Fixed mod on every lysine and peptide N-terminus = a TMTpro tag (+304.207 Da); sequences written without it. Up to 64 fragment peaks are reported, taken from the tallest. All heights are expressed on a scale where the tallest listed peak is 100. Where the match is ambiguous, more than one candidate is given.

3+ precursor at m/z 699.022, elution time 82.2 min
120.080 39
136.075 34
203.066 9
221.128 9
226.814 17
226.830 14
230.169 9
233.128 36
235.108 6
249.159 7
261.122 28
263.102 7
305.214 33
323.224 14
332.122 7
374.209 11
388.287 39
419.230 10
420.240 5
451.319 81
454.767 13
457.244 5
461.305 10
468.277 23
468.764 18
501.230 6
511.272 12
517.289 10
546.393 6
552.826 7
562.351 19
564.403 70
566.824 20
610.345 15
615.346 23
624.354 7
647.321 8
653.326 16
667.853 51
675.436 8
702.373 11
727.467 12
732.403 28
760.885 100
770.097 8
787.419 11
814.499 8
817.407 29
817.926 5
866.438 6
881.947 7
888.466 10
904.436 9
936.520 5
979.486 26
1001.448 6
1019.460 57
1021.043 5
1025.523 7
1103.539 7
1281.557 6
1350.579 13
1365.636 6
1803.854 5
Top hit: YFSDSDFDSYLK, 99%
Chemical formula: C85[13C]14H141N15[15N]4O30
Calculated monoisotopic mass: 2094.0443 Da
Share of listed intensity explained: 40%
Cleavages seen: 10 of 11
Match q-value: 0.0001
Protein: Uncharacterized protein (Bd2443, Q6MKF1)
Species: Bdellovibrio bacteriovorus
Precursor neutral mass: 2094.044 Da
Fragment matches: 120.080 -> Imm-F | 136.075 -> Imm-Y | 305.214 -> whole tag | 451.319 -> y1 | 468.277 -> b1 | 546.393 -> y2-H2O | 564.403 -> y2 | 615.346 -> b2 | 702.373 -> b3 | 727.467 -> y3 | 814.499 -> y4 | 817.407 -> b4 | 904.436 -> b5 | 1001.448 -> b6-H2O | 1019.460 -> b6 | 1281.557 -> b8 | 1350.579 -> b9-H2O

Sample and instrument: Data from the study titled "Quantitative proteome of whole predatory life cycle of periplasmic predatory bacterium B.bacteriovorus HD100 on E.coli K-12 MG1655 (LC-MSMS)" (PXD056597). Species: Bdellovibrio bacteriovorus HD100. Sample details: strain: HD100 and K-12 MG1655; material: cell pellet; genotype: wild type; medium: Ca/HEPES buffer. Protein digestion was performed with trypsin. Note that the instrument was Orbitrap Fusion Lumos.